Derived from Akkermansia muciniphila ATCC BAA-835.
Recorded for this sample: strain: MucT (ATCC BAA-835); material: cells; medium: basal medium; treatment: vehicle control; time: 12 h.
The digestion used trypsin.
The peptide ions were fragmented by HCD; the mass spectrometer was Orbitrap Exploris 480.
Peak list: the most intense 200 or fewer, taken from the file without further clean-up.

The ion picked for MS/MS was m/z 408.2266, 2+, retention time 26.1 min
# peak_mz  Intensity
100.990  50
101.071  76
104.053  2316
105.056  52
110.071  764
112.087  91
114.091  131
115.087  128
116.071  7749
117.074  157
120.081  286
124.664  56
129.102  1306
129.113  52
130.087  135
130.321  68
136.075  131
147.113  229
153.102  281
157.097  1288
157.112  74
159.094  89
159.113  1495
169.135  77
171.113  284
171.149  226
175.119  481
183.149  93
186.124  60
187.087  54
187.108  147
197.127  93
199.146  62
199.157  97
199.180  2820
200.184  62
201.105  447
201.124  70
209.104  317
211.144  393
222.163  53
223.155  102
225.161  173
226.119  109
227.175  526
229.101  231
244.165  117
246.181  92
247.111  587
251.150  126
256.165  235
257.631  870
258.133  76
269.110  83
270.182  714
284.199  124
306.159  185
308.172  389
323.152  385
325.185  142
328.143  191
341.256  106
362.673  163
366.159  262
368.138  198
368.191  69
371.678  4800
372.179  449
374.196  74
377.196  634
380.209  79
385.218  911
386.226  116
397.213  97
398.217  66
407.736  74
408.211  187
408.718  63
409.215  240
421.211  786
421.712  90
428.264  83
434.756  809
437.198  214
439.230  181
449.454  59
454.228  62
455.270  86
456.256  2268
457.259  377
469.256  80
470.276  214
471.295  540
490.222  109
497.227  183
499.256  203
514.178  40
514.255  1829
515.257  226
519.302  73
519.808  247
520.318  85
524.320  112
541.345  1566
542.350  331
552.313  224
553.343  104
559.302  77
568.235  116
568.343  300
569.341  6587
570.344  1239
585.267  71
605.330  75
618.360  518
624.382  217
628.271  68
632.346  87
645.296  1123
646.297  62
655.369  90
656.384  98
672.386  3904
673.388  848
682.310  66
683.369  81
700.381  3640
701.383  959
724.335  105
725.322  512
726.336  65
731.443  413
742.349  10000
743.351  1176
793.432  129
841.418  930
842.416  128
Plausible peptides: {"RIDALMP": 0.95}
Monoisotopic mass: 814.4371 Da | Precursor mass error: +1.9 ppm | Matched intensity: 42% | Backbone bonds with an ion: 4 of 6 | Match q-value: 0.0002 | Protein match: LicD family protein (Amuc_1746, B2UMK8) | Protein positions: 313-319 | Precursor neutral mass: 814.439 Da | Stretches of unproven order: R1-D3
Annotated peaks: immonium M = 104.053, immonium M iso1 = 105.056, immonium R-NH3 = 112.087, y_1 = 116.071, y_1 iso1 = 117.074, a_1 = 129.113, y_2-H2O = 229.101, y_2 = 247.111, b_3-NH3 = 368.191, b_3 = 385.218, a_4 = 428.264, b_4-NH3 = 439.230, b_4 = 456.256, b_4 iso1 = 457.259, a_5 = 541.345, a_5 iso1 = 542.350, b_5-NH3 = 552.313, b_5 = 569.341, b_5 iso1 = 570.344, a_6 = 672.386, a_6 iso1 = 673.388, b_6 = 700.381, b_6 iso1 = 701.383